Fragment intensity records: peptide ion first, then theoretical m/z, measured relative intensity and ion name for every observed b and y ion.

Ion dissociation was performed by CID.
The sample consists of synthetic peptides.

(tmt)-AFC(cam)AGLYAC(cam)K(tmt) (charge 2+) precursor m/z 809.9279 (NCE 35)
(301.207;371) (b1)
(376.276;791) (y1)
(442.249;16) (y5(2+))
(448.276;355) (b2)
(506.278;16) (y7(2+))
(536.306;693) (y2)
(586.294;161) (y8(2+))
(607.344;839) (y3)
(608.306;823) (b3)
(679.344;855) (b4)
(736.365;564) (b5)
(770.407;1000) (y4)
(849.449;693) (b6)
(883.491;210) (y5)
(940.512;903) (y6)
(1011.549;597) (y7)
(1012.512;839) (b7)
(1083.549;355) (b8)
(1171.580;581) (y8)
(1243.580;403) (b9)
(1318.649;661) (y9)

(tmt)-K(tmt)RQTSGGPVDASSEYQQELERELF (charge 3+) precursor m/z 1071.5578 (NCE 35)
(486.821;10) (b4(2+))
(530.337;10) (b5(2+))
(558.848;30) (b6(2+))
(564.314;70) (y4)
(587.428;50) (b1)
(635.885;20) (b8(2+))
(677.836;20) (y10(2+))
(685.419;50) (b9(2+))
(693.357;30) (y5)
(742.933;1000) (b10(2+))
(743.529;670) (b2)
(778.451;30) (b11(2+))
(806.441;80) (y6)
(821.967;50) (b12(2+))
(865.484;40) (b13(2+))
(922.421;30) (y15(2+))
(930.005;150) (b14(2+))
(935.483;160) (y7)
(972.635;40) (b4)
(1011.536;90) (b15(2+))
(1020.481;40) (y17(2+))
(1048.992;10) (y18(2+))
(1075.566;40) (b16(2+))
(1116.689;20) (b6)
(1139.595;80) (b17(2+))
(1173.710;30) (b7)
(1191.600;40) (y9)
(1204.116;150) (b18(2+))
(1260.658;40) (b19(2+))
(1313.623;30) (y23(2+))
(1325.180;130) (b20(2+))
(1354.664;110) (y10)
(1369.832;10) (b9)
(1467.751;30) (b22(2+))
(1483.706;40) (y11)
(1484.859;60) (b10)
(1570.738;30) (y12)
(1657.770;40) (y13)
(1728.807;380) (y14)
(1729.960;300) (b13)
(1843.834;20) (y15)

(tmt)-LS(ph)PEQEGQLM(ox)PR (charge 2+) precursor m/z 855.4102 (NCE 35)
(272.172;40) (y2)
(343.254;90) (b1)
(419.207;40) (y3)
(510.253;190) (b2)
(532.291;20) (y4)
(660.350;20) (y5)
(717.371;220) (y6)
(736.348;110) (b4)
(846.414;190) (y7)
(864.407;40) (b5)
(974.472;110) (y8)
(993.449;170) (b6)
(1050.471;20) (b7)
(1103.515;10) (y9)
(1178.529;40) (b8)
(1200.568;1000) (y10)
(1291.613;50) (b9)
(1367.566;20) (y11)
(1438.649;90) (b10)
(1535.701;10) (b11)

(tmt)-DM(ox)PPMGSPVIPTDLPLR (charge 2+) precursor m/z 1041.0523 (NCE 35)
(345.197;190) (b1)
(385.256;60) (y3)
(492.233;160) (b2)
(498.340;1000) (y4)
(589.285;10) (b3)
(613.367;20) (y5)
(714.414;20) (y6)
(746.913;20) (y14(2+))
(795.440;280) (y15(2+))
(811.467;630) (y7)
(817.379;50) (b5)
(868.957;30) (y16(2+))
(874.400;70) (b6)
(924.551;100) (y8)
(961.432;160) (b7)
(1023.620;60) (y9)
(1120.672;290) (y10)
(1157.553;110) (b9)
(1207.704;180) (y11)
(1264.726;150) (y12)
(1270.637;400) (b10)
(1395.766;30) (y13)
(1492.819;130) (y14)
(1583.765;460) (b13)
(1589.872;400) (y15)
(1696.849;70) (b14)
(1736.907;90) (y16)
(1906.986;10) (b16)

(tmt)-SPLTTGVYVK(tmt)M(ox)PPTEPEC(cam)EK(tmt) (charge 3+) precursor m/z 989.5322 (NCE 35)
(317.202;90) (b1)
(376.276;120) (y1)
(505.318;30) (y2)
(510.747;10) (y6(2+))
(527.339;40) (b3)
(609.797;20) (y8(2+))
(628.387;60) (b4)
(658.324;360) (y9(2+))
(665.349;110) (y3)
(729.434;60) (b5)
(731.841;40) (y10(2+))
(752.961;490) (b10(2+))
(786.456;70) (b6)
(794.392;620) (y4)
(826.478;920) (b11(2+))
(875.005;70) (b12(2+))
(885.524;170) (b7)
(891.444;520) (y5)
(910.470;170) (y11(2+))
(923.531;90) (b13(2+))
(960.005;140) (y12(2+))
(974.055;150) (b14(2+))
(1020.487;90) (y6)
(1038.576;190) (b15(2+))
(1041.536;140) (y13(2+))
(1048.588;110) (b8)
(1091.070;30) (y14(2+))
(1119.581;190) (y15(2+))
(1121.535;60) (y7)
(1147.656;120) (b9)
(1151.624;110) (b17(2+))
(1170.105;80) (y16(2+))
(1218.587;140) (y8)
(1220.629;100) (y17(2+))
(1231.639;20) (b18(2+))
(1277.171;30) (y18(2+))
(1296.161;100) (b19(2+))
(1315.640;1000) (y9)
(1325.697;620) (y19(2+))
(1462.676;90) (y10)
(1504.914;70) (b10)
(1651.949;100) (b11)
(1749.002;10) (b12)
(1819.933;40) (y11)

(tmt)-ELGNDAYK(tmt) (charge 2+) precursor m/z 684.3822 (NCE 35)
(359.213;310) (b1)
(376.276;230) (y1)
(472.297;140) (b2)
(505.279;10) (y7(2+))
(529.318;70) (b3)
(539.339;130) (y2)
(610.376;1000) (y3)
(643.361;110) (b4)
(725.403;70) (y4)
(758.388;930) (b5)
(829.425;110) (b6)
(839.446;70) (y5)
(896.468;250) (y6)
(992.489;160) (b7)
(1009.552;270) (y7)

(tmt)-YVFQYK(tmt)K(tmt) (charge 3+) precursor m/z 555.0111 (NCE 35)
(188.642;20) (y1(2+))
(367.270;170) (y2(2+))
(376.276;410) (y1)
(393.234;260) (b1)
(448.802;190) (y3(2+))
(492.302;260) (b2)
(512.831;270) (y4(2+))
(586.366;690) (y5(2+))
(635.900;1000) (y6(2+))
(639.370;100) (b3)
(644.379;340) (b6(2+))
(733.534;100) (y2)
(767.429;260) (b4)
(896.597;50) (y3)
(930.492;50) (b5)
(1024.656;30) (y4)
(1171.724;10) (y5)

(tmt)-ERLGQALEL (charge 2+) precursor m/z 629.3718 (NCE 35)
(359.213;20) (b1)
(407.243;40) (b5(2+))
(442.761;160) (b6(2+))
(499.303;330) (b7(2+))
(515.314;30) (b2)
(563.825;1000) (b8(2+))
(573.324;830) (y5)
(685.419;10) (b4)
(813.478;30) (b5)
(884.515;50) (b6)
(899.531;40) (y8)
(997.599;70) (b7)
(1126.642;20) (b8)

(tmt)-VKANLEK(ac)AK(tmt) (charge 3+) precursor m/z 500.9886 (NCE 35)
(229.170;10) (b2(2+))
(309.213;280) (y3(2+))
(321.710;20) (b4(2+))
(329.239;80) (b1)
(373.734;120) (y4(2+))
(376.276;810) (y1)
(378.252;120) (b5(2+))
(430.276;150) (y5(2+))
(442.774;170) (b6(2+))
(447.313;1000) (y2)
(457.334;120) (b2)
(487.298;100) (y6(2+))
(522.816;30) (y7(2+))
(527.827;390) (b7(2+))
(528.371;390) (b3)
(563.345;420) (b8(2+))
(586.864;40) (y8(2+))
(617.418;550) (y3)
(642.414;120) (b4)
(746.461;190) (y4)
(755.498;120) (b5)
(859.545;10) (y5)
(884.540;90) (b6)